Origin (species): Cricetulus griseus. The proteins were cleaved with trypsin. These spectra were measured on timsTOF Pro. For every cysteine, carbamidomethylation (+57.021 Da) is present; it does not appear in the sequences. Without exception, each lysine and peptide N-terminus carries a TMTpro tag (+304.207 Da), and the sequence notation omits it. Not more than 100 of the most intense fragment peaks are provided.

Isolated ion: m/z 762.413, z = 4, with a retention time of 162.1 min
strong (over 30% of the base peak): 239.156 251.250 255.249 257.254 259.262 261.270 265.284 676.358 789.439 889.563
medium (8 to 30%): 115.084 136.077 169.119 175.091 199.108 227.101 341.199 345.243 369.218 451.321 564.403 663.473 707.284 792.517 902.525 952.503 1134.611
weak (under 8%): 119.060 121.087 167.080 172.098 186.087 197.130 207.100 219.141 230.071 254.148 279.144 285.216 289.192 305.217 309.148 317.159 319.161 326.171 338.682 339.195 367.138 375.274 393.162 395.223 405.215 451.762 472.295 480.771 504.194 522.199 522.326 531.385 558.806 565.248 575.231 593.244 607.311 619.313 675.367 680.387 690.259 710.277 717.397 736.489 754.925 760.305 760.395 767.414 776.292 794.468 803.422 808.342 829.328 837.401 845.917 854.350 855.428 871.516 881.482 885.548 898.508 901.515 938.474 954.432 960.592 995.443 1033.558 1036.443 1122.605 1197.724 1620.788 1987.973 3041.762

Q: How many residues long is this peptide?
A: A total of 22 residues.

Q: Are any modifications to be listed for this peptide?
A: No, there is none to report.

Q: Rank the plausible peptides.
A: AENGLLMTPCYTANFVAPEVLK (prob. 99%)

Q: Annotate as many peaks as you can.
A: 136.077 is Imm-Y; 326.171 is int(PEV); 451.321 is y1; 472.295 is y6-NH3++; 522.199 is int(TPCY); 564.403 is y2; 663.473 is y3; 676.358 is b4; 707.284 is int(PCYTAN); 789.439 is b5; 792.517 is y4; 889.563 is y5; 902.525 is b6; 960.592 is y6; 1033.558 is b7; 1134.611 is b8; 1987.973 is b15

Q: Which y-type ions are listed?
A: y1, y2, y3, y4, y5 and y6.

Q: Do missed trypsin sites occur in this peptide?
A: No.

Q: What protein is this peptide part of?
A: non-specific serine/threonine protein kinase (H671_xg19889, A0A061I1H8), residues 566 to 587; the same sequence is also encoded elsewhere (other genes: 6).